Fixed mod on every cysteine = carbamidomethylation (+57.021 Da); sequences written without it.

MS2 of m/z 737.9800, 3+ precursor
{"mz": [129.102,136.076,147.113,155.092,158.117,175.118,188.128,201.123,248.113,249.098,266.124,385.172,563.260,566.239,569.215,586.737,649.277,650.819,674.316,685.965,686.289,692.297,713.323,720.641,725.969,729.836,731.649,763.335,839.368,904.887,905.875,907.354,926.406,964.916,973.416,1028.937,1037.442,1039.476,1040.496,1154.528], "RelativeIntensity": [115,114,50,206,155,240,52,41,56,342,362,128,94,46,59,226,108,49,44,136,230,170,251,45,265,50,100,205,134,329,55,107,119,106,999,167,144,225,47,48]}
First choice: HQHMHDRDDLYAEQMER as its M+1 isotope
Confidence: 0.90
Elemental formula: C90H135N31O31S2
Calculated monoisotopic mass: 2209.9382 Da
Bonds covered: 12 of 16
Taxon: Homo sapiens
Order not shown by the fragments: H5-D6, R7-D8, Q14-E16
Peak identities: Y immonium = 136.08 | y_1 = 175.12 | b_2-H2O = 248.11 | b_2-NH3 = 249.10 | b_2 = 266.12 | b_3-H2O = 385.17 | y_4 = 563.26 | b_9^2+ = 586.74 | y_15^3+ = 649.28 | y_5 = 692.30 | y_11^2+ = 713.32 | precursor-H2O^3+ = 731.65 | y_6 = 763.34 | y_13^2+ = 839.37 | y_14^2+ = 904.89 | y_7 = 926.41 | y_15-NH3^2+ = 964.92 | y_15^2+ = 973.42 | y_16-NH3^2+ = 1028.94 | y_16^2+ = 1037.44 | y_8 = 1039.48 | y_9 = 1154.53

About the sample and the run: The sample was sourced from Homo sapiens. Sample details: run type: fraction series; strain: HEK293; material: cells; dose: 250 µg peptide; fraction: 04. Cleavage enzyme: trypsin. For these spectra the fragmentation method was HCD.